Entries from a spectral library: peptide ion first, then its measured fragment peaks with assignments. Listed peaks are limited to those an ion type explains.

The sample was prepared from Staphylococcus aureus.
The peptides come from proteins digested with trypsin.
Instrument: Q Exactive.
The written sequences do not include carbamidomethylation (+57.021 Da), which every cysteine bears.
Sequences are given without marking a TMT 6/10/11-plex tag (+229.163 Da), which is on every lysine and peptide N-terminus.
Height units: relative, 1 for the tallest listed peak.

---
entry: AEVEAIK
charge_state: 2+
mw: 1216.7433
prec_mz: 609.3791
mz_array: [230.170,273.212,301.207,376.276,489.360,529.318,560.397,658.362,689.440,701.403,729.397,814.488,842.482,917.551]
intensity_array: [1.00,0.04,0.22,0.61,0.42,0.05,0.05,0.09,0.04,0.11,0.56,0.08,0.26,0.15]
label: ["whole tag","a1","b1","y1","y2","b3","y3","b4","y4","a5","b5","a6","b6","y6"]
Probability correct: 95%

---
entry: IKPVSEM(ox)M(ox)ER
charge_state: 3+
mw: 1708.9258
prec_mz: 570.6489
mz_array: [102.055,112.087,158.092,175.119,230.170,287.135,304.161,315.259,343.254,534.234,672.517,700.512,750.309,868.638,896.633,946.430,955.670,983.665,1084.713,1112.708,1195.745,1259.743,1303.690]
intensity_array: [0.10,0.11,0.12,0.62,1.00,0.05,0.15,0.26,0.28,0.06,0.29,0.60,0.06,0.24,0.26,0.11,0.11,0.18,0.38,0.53,0.25,0.09,0.09]
label: ["imm E","imm R-NH3","y1-NH3","y1","whole tag","y2-NH3","y2","a1","b1","y4-CH4SO","a2","b2","y6-CH4SO","a4","b4","y8-CH4SO","a5","b5","a6","b6","b7-CH4SO","b7","y9-CH4SO"]
Probability correct: 99%

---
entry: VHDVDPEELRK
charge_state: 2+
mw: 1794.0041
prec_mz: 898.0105
mz_array: [110.072,230.170,253.093,301.244,329.239,376.276,438.303,466.298,467.189,581.324,625.330,628.435,645.461,680.393,710.375,757.476,774.504,795.420,889.002,982.586,983.572,1000.599,1021.515,1098.599,1115.625,1150.559,1214.694,1312.693,1329.722,1419.745,1449.754,1466.780]
intensity_array: [0.02,0.22,0.02,0.12,0.18,0.08,0.02,0.07,0.04,0.23,0.03,0.01,0.11,0.04,0.01,0.01,0.05,0.49,0.02,0.01,0.10,1.00,0.02,0.02,0.04,0.03,0.12,0.01,0.05,0.01,0.01,0.19]
label: ["imm H","whole tag","internal HD","a1","b1","y1","a2","b2","internal HDVD","b3","internal PEELR","y3-NH3","y3","b4","b10²⁺","y4-NH3","y4","b5","precursor-H2O²⁺","y6-H2O","y6-NH3","y6","b7","y7-NH3","y7","b8","y8","y9-NH3","y9","b10","y10-NH3","y10"]
Probability correct: 99%